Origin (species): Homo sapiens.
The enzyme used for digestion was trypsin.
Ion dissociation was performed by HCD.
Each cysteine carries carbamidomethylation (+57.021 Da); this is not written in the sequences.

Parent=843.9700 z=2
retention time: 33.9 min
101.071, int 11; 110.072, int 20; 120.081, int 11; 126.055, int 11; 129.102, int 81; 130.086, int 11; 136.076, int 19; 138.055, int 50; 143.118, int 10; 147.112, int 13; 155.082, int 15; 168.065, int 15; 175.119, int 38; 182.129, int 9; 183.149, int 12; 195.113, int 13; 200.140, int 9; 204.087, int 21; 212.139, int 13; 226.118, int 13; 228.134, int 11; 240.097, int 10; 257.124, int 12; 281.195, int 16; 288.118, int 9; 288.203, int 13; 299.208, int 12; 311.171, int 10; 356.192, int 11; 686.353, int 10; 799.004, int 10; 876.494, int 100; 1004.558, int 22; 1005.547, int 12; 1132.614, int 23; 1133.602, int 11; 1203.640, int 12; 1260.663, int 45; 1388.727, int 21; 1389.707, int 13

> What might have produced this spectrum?
KAVQGAQQPSLYQIR
How sure: 99%
Other contenders: none

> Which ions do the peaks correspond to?
175.119: y1
288.203: y2
876.494: y7
1004.558: y8
1132.614: y9
1203.640: y10
1260.663: y11
1388.727: y12
200.140: b2
299.208: b3
686.353: y12-NH3^2
182.129: b2-H2O
281.195: b3-H2O
226.118: internal-QP
228.134: internal-VQ
257.124: internal-QQ
356.192: internal-AVQG
101.071: imm(Q)
136.076: imm(Y)

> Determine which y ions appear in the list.
y1, y2, y7, y8, y9, y10, y11 and y12.

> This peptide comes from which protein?
Protein flightless-1 homolog (FLII, Q13045), residues 1046 to 1060.

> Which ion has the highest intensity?
What appears at m/z 876.494 is y7, namely the last 7 residues (PSLYQIR), charge 1+.